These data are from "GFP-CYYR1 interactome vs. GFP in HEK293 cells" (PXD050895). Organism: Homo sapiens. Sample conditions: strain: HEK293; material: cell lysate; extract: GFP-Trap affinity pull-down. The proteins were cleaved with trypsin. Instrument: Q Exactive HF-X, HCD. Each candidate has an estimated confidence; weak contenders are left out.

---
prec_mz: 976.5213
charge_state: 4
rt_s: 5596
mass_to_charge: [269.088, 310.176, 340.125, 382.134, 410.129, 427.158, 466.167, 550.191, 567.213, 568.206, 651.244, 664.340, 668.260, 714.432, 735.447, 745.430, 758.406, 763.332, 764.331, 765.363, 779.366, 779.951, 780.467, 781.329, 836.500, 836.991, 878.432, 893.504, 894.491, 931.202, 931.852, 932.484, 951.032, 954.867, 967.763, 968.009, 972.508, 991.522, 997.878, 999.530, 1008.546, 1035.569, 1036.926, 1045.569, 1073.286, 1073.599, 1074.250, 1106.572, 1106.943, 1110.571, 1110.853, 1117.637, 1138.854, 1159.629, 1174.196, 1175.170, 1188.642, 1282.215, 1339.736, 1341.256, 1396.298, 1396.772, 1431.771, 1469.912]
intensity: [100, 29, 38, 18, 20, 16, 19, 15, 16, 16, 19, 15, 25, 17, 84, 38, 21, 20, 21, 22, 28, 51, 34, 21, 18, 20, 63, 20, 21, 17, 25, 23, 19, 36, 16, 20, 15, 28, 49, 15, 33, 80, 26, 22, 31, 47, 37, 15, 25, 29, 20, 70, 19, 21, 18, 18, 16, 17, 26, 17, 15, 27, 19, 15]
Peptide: D[-18.0106]GNASGTTLLEALDCILPPTRPTDKPLRLPLQDVYK (confidence 35%)
Observed mass: 3902.056 Da
Marked peaks: [(310.176, "y2"), (1469.912, "y12"), (735.447, "y12²⁺"), (1117.637, "y19²⁺"), (745.430, "y19³⁺"), (1174.196, "y20²⁺"), (1282.215, "y22²⁺"), (1339.736, "y23²⁺"), (893.504, "y23³⁺"), (1396.298, "y24²⁺"), (931.202, "y24³⁺"), (1431.771, "y25²⁺"), (954.867, "y25³⁺"), (997.878, "y26³⁺"), (1035.569, "y27³⁺"), (1073.286, "y28³⁺"), (1106.943, "y29³⁺"), (1159.629, "y31³⁺"), (1188.642, "y32³⁺"), (269.088, "b3"), (340.125, "b4"), (427.158, "b5"), (410.129, "b5-NH3"), (466.167, "b6-H2O"), (567.213, "b7-H2O"), (568.206, "b7-NH3"), (668.260, "b8-H2O")]